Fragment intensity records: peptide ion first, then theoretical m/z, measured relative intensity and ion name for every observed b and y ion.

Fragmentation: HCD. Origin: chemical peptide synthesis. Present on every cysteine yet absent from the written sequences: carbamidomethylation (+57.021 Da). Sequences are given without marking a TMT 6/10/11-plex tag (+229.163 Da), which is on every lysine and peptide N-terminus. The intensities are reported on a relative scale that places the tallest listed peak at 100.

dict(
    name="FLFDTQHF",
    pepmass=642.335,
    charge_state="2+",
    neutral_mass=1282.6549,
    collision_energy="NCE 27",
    peaks=[(303.145, 80, "y2"), (377.239, 7, "b1"), (431.204, 3, "y3"), (490.323, 7, "b2"), (532.251, 22, "y4"), (559.795, 91, "b7^2"), (637.391, 7, "b3"), (647.278, 3, "y5"), (752.418, 44, "b4"), (853.466, 14, "b5"), (907.431, 2, "y7"), (981.524, 100, "b6")]
)

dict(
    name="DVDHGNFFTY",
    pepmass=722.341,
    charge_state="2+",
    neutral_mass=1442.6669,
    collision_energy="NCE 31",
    peaks=[(182.081, 3, "y1"), (283.129, 6, "y2"), (345.197, 3, "b1"), (377.190, 17, "b5^2"), (434.212, 100, "b6^2"), (444.266, 2, "b2"), (507.746, 65, "b7^2"), (559.292, 27, "b3"), (581.280, 13, "b8^2"), (631.804, 4, "b9^2"), (696.351, 13, "b4"), (753.373, 7, "b5"), (867.416, 11, "b6"), (885.389, 1, "y7"), (1014.484, 6, "b7"), (1161.553, 2, "b8")]
)

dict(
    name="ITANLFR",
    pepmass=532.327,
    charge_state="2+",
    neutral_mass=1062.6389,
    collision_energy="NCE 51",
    peaks=[(175.119, 100, "y1"), (322.187, 14, "y2"), (343.254, 60, "b1"), (435.271, 8, "y3"), (444.302, 71, "b2"), (515.339, 67, "b3"), (549.314, 3, "y4"), (620.352, 5, "y5"), (629.382, 68, "b4"), (721.399, 7, "y6")]
)

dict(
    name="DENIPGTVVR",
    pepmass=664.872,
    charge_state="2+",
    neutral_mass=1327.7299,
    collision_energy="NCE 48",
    peaks=[(175.119, 92, "y1"), (274.187, 12, "y2"), (345.197, 100, "b1"), (373.256, 6, "y3"), (474.240, 33, "b2"), (474.303, 3, "y4"), (531.325, 4, "y5"), (588.283, 98, "b3"), (628.378, 32, "y6"), (701.367, 42, "b4"), (741.462, 5, "y7"), (798.419, 2, "b5"), (855.505, 11, "y8"), (956.489, 6, "b7"), (984.547, 23, "y9"), (1055.557, 2, "b8")]
)

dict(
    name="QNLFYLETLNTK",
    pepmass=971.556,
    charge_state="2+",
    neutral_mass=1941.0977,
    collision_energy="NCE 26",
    peaks=[(358.229, 70, "b1"), (376.276, 57, "y1"), (472.272, 41, "b2"), (477.323, 43, "y2"), (585.356, 92, "b3"), (591.366, 70, "y3"), (704.450, 41, "y4"), (732.424, 100, "b4"), (805.498, 73, "y5"), (895.488, 76, "b5"), (934.541, 65, "y6"), (1008.572, 59, "b6"), (1047.625, 68, "y7"), (1137.614, 51, "b7"), (1210.688, 68, "y8"), (1238.662, 22, "b8"), (1351.746, 24, "b9"), (1357.756, 59, "y9"), (1465.789, 19, "b10"), (1470.841, 19, "y10"), (1566.837, 16, "b11"), (1584.883, 32, "y11")]
)

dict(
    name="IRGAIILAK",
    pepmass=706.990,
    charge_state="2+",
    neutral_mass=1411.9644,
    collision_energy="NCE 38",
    peaks=[(343.254, 43, "b1"), (376.276, 100, "y1"), (447.313, 46, "y2"), (499.355, 26, "b2"), (519.355, 6, "b8^2"), (535.866, 11, "y8^2"), (556.377, 6, "b3"), (560.397, 30, "y3"), (673.481, 20, "y4"), (740.498, 6, "b5"), (786.565, 10, "y5"), (853.582, 9, "b6"), (857.602, 8, "y6"), (914.624, 32, "y7"), (966.666, 14, "b7"), (1037.703, 16, "b8")]
)

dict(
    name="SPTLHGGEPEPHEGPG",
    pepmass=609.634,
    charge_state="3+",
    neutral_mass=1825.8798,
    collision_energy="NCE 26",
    peaks=[(173.092, 22, "y2"), (230.114, 13, "y3"), (317.202, 3, "b1"), (359.156, 11, "y4"), (383.226, 45, "b5^2"), (410.185, 8, "y8^2"), (411.737, 26, "b6^2"), (440.248, 13, "b7^2"), (504.769, 100, "b8^2"), (515.303, 4, "b3"), (553.296, 8, "b9^2"), (593.268, 56, "y6"), (617.817, 96, "b10^2"), (628.387, 43, "b4"), (666.343, 9, "b11^2"), (734.873, 32, "b12^2"), (755.850, 3, "y15^2"), (799.394, 21, "b13^2"), (819.363, 40, "y8"), (827.905, 11, "b14^2"), (1005.427, 8, "y10"), (1008.531, 3, "b8"), (1062.449, 27, "y11")]
)

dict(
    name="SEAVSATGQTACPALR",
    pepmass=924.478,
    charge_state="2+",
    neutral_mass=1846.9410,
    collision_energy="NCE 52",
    peaks=[(175.119, 54, "y1"), (288.203, 5, "y2"), (317.202, 46, "b1"), (446.245, 100, "b2"), (456.293, 13, "y4"), (517.282, 77, "b3"), (616.350, 39, "b4"), (687.361, 4, "y6"), (703.382, 29, "b5"), (774.419, 10, "b6"), (875.467, 4, "b7"), (932.489, 3, "b8"), (973.488, 2, "y9")]
)